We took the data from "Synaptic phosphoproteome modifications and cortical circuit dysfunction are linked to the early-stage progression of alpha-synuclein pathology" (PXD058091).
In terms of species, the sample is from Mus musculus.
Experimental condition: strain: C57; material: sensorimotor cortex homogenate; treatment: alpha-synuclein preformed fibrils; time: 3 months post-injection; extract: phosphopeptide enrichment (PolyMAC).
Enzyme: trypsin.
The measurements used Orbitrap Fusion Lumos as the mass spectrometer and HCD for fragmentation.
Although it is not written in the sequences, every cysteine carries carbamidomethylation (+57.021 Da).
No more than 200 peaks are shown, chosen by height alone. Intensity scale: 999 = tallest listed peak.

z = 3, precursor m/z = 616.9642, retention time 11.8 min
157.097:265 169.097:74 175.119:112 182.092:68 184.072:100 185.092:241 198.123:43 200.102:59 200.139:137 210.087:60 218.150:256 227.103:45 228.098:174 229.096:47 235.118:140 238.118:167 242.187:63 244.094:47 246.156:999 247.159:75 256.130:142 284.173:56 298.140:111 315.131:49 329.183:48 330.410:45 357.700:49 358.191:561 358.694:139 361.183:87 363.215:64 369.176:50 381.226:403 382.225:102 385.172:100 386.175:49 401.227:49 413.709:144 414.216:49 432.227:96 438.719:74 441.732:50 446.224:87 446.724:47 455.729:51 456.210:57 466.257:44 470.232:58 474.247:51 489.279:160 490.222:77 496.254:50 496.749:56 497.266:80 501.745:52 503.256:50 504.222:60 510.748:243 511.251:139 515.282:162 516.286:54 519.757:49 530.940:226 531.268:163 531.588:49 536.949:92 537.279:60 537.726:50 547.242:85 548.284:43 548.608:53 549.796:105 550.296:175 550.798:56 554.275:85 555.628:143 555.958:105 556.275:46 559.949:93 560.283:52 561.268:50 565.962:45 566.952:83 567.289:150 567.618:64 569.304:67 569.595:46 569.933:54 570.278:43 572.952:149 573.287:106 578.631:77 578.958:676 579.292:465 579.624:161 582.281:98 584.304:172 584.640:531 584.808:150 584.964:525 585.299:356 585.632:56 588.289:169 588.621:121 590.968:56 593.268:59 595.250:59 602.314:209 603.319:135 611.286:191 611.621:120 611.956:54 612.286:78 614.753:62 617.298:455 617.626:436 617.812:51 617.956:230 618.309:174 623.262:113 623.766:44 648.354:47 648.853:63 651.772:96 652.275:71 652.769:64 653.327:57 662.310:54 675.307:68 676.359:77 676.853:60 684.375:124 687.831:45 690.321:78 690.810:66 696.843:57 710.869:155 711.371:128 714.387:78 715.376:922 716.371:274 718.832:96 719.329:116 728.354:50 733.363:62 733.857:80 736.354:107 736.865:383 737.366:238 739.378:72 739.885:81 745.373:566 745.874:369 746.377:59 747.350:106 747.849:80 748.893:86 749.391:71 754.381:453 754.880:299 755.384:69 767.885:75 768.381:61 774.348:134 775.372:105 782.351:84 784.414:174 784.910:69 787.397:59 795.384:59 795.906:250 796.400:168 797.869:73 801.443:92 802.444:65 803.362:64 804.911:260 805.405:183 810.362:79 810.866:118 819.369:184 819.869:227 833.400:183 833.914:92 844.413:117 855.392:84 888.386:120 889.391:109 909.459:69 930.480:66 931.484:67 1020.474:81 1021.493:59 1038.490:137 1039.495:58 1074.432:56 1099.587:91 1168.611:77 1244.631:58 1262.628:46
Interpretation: SPAEAKS(+79.97)PAEAKSPAEAK (prob. 0.90)
Precursor error: +2.2 ppm | Share of listed intensity explained: 13% | Bond coverage: 11 of 17 | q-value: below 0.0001 | From protein: Neurofilament heavy polypeptide (Nefh, P19246) | Observed mass: 1847.871 Da | Order not fixed by the main ion series: S1-P2, P8-A9, A11-K12, P14-E16, A17-K18
What each peak is: 218.150 y2 +AK | 515.282 y5 +PAE | 602.314 y6 +S | 801.443 y8 +AK | 401.227 y8^2 | 930.480 y9 +E | 549.796 y11^2 +PA | 185.092 b2 +SP | 256.130 b3 +A | 385.172 b4 +E | 456.210 b5 +A | 584.304 b6 +K | 200.139 y2-H2O | 329.183 y3-H2O | 784.414 y8-NH3 | 648.354 y13-H3PO4^2 | 238.118 b3-H2O | 653.327 b7-H3PO4 | 1021.493 b11-H3PO4 | 157.097 a2 | 611.286 p-NH3^3 | 386.175 b4 iso1 | 516.286 y5 iso1 | 603.319 y6 iso1 | 611.621 p-NH3^3 iso1 | 611.956 p-NH3^3 iso2 | 612.286 p-NH3^3 iso3 | 648.853 y13-H3PO4^2 iso1 | 802.444 y8 iso1 | 931.484 y9 iso1